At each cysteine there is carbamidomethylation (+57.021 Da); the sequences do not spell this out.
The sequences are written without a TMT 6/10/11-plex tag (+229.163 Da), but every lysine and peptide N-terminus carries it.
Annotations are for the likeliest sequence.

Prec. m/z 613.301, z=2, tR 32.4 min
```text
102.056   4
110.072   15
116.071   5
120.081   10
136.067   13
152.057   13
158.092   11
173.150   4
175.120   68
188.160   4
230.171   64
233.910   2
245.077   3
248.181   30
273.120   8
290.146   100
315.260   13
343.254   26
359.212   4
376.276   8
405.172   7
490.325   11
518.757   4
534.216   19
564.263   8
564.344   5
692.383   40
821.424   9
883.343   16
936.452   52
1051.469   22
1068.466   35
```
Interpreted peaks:
ion	m/z
imm(E)	102.056
imm(F)	120.081
y1-NH3	158.092
y1	175.120
whole tag	230.171
internal DE	245.077
y2-NH3	273.120
y2	290.146
a1	315.260
b1	343.254
y3	405.172
b2	490.325
y4	534.216
b4	692.383
b5	821.424
y7	883.343
b6	936.452
Call: LFSDEDDR
Certainty: 99%
Modifications: only the fixed ones | Elemental formula: C49[13C]4H81N12[15N]O20 | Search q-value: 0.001 | Taxon: Homo sapiens | Measured neutral mass: 1224.587 Da | Residues whose order the peaks leave open: S3-D4

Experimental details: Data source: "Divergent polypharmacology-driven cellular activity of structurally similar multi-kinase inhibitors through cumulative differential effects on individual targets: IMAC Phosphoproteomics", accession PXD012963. The sample analysed here came from Homo sapiens. Sample conditions: strain: NCI-H1155; material: cells; health: lung cancer cell line; dose: 1 µM; time: 3 h; extract: IMAC phosphopeptide enrichment; tmt channels: DMSO vehicle, foretinib, cabozantinib (duplicates each). Proteins were digested with trypsin. The data come from Q Exactive.